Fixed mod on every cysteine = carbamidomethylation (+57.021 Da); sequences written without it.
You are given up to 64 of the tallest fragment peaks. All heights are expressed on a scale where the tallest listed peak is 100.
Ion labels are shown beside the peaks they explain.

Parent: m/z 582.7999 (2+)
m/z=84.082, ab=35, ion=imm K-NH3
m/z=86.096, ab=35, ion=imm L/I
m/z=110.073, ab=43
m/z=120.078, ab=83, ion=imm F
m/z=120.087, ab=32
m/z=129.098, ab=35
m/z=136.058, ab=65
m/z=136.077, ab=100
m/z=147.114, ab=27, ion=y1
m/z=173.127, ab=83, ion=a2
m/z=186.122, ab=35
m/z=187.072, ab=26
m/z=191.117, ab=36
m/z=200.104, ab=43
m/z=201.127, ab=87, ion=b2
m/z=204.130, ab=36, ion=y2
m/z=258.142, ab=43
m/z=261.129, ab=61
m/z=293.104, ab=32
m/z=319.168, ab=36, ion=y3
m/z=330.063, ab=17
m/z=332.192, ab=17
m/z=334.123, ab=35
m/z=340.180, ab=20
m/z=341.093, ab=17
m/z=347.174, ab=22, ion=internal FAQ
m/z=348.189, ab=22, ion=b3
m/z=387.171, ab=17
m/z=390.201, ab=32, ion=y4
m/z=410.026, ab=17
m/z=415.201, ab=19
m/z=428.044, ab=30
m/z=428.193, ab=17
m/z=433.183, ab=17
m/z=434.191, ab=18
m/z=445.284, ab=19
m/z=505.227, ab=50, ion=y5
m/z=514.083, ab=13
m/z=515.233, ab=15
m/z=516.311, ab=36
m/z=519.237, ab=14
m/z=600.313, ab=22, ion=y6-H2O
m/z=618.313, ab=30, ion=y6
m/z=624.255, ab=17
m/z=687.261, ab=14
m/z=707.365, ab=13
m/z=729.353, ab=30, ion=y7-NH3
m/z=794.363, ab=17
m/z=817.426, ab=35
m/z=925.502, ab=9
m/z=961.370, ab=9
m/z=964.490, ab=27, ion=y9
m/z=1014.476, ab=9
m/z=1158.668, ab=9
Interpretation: SLFAQIDADGK
Confidence in the match: 0.99
Modifications: none
Chemical formula: C51H81N13O18
Calculated mass: 1163.5823 Da
Error: +2.6 ppm
Share of listed intensity explained: 39%
Bond coverage: 8 of 10
Order not shown by the fragments: S1-L2, A4-Q5

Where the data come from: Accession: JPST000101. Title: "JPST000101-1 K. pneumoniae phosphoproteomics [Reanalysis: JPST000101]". Source species: Klebsiella pneumoniae. Sample details: extract: phosphopeptide enrichment. Protease for the digest: trypsin. Mass spectrometer used: TripleTOF 5600.